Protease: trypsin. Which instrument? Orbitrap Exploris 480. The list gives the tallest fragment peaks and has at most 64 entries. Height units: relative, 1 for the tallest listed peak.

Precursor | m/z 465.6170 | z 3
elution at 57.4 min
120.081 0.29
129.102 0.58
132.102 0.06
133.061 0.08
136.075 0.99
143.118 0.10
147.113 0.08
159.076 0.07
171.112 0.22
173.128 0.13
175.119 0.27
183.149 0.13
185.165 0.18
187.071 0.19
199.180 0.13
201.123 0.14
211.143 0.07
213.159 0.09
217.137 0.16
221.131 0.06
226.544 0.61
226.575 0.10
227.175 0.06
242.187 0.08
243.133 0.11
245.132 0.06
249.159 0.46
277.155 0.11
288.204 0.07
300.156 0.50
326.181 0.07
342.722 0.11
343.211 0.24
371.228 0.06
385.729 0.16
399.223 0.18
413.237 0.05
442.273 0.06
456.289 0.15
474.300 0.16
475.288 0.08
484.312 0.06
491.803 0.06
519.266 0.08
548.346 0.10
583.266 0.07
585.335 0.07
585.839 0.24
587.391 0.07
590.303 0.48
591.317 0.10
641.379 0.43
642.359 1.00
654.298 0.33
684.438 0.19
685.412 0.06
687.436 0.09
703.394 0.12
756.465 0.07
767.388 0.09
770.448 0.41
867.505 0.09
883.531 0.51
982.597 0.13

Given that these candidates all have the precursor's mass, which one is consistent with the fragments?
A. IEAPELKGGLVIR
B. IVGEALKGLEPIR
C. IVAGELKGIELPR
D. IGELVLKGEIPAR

Best fit: D

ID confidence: very high
Annotated peaks: 175.119 -> y1, 343.211 -> y3, 456.289 -> y4, 585.335 -> y5, 642.359 -> y6, 770.448 -> y7, 385.729 -> y7++, 883.531 -> y8, 442.273 -> y8++, 982.597 -> y9, 491.803 -> y9++, 548.346 -> y10++, 641.379 -> y12++, 171.112 -> b2, 300.156 -> b3, 413.237 -> b4, 326.181 -> y3-NH3, 143.118 -> a2, 399.223 -> internal GELV